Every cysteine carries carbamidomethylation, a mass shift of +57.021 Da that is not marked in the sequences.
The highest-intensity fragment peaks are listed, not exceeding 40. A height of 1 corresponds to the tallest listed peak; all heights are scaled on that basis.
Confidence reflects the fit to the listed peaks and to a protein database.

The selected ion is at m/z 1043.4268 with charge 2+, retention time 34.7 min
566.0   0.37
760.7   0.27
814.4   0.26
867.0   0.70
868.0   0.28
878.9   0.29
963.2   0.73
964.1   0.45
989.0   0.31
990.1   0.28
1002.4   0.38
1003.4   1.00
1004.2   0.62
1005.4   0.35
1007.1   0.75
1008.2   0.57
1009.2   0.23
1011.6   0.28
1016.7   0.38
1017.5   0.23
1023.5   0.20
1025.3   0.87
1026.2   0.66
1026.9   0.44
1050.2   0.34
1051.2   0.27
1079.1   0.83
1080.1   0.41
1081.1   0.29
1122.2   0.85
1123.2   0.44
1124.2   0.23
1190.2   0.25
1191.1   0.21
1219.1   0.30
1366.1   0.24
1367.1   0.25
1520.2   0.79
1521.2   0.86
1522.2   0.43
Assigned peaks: 867.0 is y7, 1079.1 is y9, 1520.2 is y13, 760.7 is y13 2+, 566.0 is b5, 878.9 is b8, 1007.1 is b9, 1219.1 is b11, 1190.2 is y10-NH3, 868.0 is y7 iso1, 1008.2 is b9 iso1, 1080.1 is y9 iso1, 1191.1 is y10-NH3 iso1, 1521.2 is y13 iso1
Hits: {"SGEYEPSEQPDPDTDYEK": "toss-up"}

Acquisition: The digestion used trypsin. Fragmentation was done with CID. Low-resolution MS/MS; allow 0.5 m/z on fragment masses.